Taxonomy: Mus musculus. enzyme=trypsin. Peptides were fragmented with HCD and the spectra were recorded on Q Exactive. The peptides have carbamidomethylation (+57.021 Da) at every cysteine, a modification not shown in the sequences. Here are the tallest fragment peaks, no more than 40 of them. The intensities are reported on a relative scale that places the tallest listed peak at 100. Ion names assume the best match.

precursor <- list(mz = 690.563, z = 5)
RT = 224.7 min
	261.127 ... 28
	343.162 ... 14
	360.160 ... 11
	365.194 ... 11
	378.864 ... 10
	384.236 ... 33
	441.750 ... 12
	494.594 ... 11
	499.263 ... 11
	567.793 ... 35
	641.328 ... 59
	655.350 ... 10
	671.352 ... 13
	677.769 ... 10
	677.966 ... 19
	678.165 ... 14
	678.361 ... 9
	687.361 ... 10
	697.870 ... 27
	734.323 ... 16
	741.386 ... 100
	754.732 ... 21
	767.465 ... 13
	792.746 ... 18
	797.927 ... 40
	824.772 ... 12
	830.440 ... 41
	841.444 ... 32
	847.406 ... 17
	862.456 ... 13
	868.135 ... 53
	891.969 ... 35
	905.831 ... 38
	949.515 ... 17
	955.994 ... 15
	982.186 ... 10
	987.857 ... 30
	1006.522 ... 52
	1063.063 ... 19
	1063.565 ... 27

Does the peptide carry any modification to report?
Reportable modification: yes; oxidation on M2.

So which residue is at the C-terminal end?
R (arginine).

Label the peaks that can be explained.
y6 767.465, y6++ 384.236, y7++ 441.750, y8++ 499.263, y9++ 567.793, y9+++ 378.864, y10++ 641.328, y11++ 697.870, y12++ 741.386, y12+++ 494.594, y13++ 797.927, y14++ 841.444, y15++ 891.969, y16++ 955.994, y17++ 1006.522, y17+++ 671.352, y18++ 1063.063, y19+++ 754.732, y20+++ 792.746, y21+++ 830.440, y22+++ 868.135, y23+++ 905.831, y24+++ 949.515, y25+++ 987.857, y28+++ 1063.565, b2 261.127, b7 734.323, b8 847.406, prec-CH4SO^5 677.769, GGLD internal 343.162, LDM internal 360.160, LNH internal 365.194, prec-CH4SO^5 isotope 677.966, prec-CH4SO^5 2nd isotope 678.165, prec-CH4SO^5 3rd isotope 678.361

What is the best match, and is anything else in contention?
LM(+15.99)GGLDMLILNHITQTSLSLFHDDIHSVRR (confidence 0.85) or LMGGLDM(+15.99)LILNHITQTSLSLFHDDIHSVRR (confidence 0.10)
Localization is not certain.

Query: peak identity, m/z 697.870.
m/z 697.870 is labelled y11++, which refers to the last 11 residues (LFHDDIHSVRR), charge 2+.

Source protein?
11-beta-hydroxysteroid dehydrogenase 1 (Hsd11b1, P50172), residues 109 to 138.

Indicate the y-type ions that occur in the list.
y6, y7, y8, y9, y10, y11, y12, y13, y14, y15, y16, y17, y18, y19, y20, y21, y22, y23, y24, y25 and y28.